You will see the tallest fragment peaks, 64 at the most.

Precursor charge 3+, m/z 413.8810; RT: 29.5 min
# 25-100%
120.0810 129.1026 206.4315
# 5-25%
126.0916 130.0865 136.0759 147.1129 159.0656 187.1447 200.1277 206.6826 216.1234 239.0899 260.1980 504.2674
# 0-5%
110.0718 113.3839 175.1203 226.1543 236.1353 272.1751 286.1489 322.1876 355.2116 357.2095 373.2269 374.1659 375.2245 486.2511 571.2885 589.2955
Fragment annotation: 120.08 is imm F, 129.10 is y1-H2O, 130.09 is y1-NH3, 147.11 is y1, 226.15 is b2, 260.20 is y2, 286.15 is b5-H2O++, 355.21 is b3-H2O, 357.21 is y3-H2O, 373.23 is b3, 375.22 is y3, 486.25 is y4-H2O, 504.27 is y4, 571.29 is b5-H2O, 589.30 is b5
Peptide call: KPFESFEDLK, confident
Modifications: none; Molecular formula: C58H86N12O18; Precursor error: +2.3 ppm; Species: Pyrococcus furiosus; Precursor neutral mass: 1238.621 Da; Order taken from the database: K1-P2, E4-S5

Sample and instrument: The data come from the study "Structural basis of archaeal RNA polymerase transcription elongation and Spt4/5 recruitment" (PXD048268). The sample was prepared from Pyrococcus furiosus. Sample details: material: His-tag affinity eluate from cell lysate; genotype: His-tagged rpoD (RNA polymerase subunit D); treatment: pulldown bait: His-tagged RNA polymerase; time: 12 hours growth; medium: half-strength SME with yeast extract, peptone, pyruvate; setting: 95 °C, anaerobic. Proteolytic enzyme: trypsin. The experiment used Q Exactive HF as its mass spectrometer.